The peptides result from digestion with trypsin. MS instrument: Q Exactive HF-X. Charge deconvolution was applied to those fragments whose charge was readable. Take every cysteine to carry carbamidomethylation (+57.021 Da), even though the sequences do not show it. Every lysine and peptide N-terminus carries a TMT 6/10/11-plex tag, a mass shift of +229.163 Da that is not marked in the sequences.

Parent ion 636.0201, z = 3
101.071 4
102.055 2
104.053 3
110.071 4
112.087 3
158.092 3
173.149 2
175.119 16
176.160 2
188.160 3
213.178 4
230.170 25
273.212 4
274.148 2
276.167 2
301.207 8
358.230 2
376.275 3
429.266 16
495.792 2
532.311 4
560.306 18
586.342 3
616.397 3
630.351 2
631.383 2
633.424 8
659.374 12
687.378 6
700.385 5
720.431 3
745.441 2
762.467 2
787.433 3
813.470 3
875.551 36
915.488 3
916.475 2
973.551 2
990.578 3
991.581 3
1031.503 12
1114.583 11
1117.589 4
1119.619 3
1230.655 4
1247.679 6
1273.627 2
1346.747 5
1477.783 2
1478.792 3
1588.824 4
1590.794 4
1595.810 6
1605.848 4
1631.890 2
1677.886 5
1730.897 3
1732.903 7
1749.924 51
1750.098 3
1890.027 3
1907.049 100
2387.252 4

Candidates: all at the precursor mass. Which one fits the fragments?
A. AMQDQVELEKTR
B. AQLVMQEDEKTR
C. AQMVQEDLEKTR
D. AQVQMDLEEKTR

It is C, AQMVQEDLEKTR. Series b and y, matched ions: 11 for A, 9 for B, 20 for C and 12 for D.

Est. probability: 0.99
Peak identities:
101.071,immonium Q
102.055,immonium E
104.053,immonium M
112.087,immonium R-NH3
158.092,y1-NH3
175.119,y1
230.170,cleaved tag
273.212,a1
276.167,y2
301.207,b1
429.266,b2
495.792,y6++
532.311,a3
560.306,b3
616.397,y3-NH3
631.383,a4
633.424,y3
659.374,b4
745.441,y4-NH3
762.467,y4
787.433,b5
875.551,y5
916.475,b6
973.551,y6-NH3
990.578,y6
1031.503,b7
1119.619,y7
1230.655,y8-NH3
1247.679,y8
1273.627,b9
1346.747,y9
1477.783,y10
1478.792,y10 isotope
1588.824,y11-NH3
1605.848,y11